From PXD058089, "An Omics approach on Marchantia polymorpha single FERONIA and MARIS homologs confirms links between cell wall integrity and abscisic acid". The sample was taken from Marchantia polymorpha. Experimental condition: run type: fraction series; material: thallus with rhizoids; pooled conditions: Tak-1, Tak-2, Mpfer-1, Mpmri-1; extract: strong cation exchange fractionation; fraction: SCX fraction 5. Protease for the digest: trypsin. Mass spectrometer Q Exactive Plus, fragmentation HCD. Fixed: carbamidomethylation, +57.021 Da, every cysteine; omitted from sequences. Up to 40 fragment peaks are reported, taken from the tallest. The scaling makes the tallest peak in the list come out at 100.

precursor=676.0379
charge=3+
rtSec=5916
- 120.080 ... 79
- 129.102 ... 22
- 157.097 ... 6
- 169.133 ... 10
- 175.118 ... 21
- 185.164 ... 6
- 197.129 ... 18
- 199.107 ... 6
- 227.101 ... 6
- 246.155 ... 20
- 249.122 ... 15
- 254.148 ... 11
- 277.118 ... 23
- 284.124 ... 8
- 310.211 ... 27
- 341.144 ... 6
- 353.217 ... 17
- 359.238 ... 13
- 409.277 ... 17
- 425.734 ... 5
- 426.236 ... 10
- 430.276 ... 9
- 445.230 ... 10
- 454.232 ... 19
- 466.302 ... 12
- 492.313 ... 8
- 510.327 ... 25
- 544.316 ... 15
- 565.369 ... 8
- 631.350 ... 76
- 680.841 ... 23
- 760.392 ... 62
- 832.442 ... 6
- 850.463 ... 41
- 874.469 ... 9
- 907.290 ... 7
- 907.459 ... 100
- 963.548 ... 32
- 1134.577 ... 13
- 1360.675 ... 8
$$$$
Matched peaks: {"y1+": 175.118, "y2+": 246.155, "y3+": 359.238, "y4+": 430.276, "y5+": 544.316, "y6+": 631.350, "y7+": 760.392, "y8+": 907.459, "y8++": 454.232, "y11+": 1134.577, "y13+": 1360.675, "y13++": 680.841, "b1+": 157.097, "b2+": 254.148, "b3+": 353.217, "b4+": 466.302, "b5+": 565.369, "y8-H2O++": 445.230, "a1+": 129.102, "internal-PV-CO": 169.133, "internal-PV": 197.129, "internal-TP": 199.107, "internal-PE": 227.101, "internal-FE-CO": 249.122, "internal-FE": 277.118, "internal-PEG": 284.124, "internal-PVL": 310.211, "internal-PEGG": 341.144, "internal-PVLV": 409.277, "internal-PVLVT": 510.327, "imm. F": 120.080}
Top hit: (carb)-IPVLVTPEGGIFESNAIAR [probable, 85%] / another sequence or form [outside chance, 15%]
Modifications: carbamylation on the N-terminus; Molecular formula: C91H148N24O28; Mass error: +1.2 ppm; Measured neutral mass: 2025.092 Da; Order not fixed by the main ion series: P7-E8, G9-I11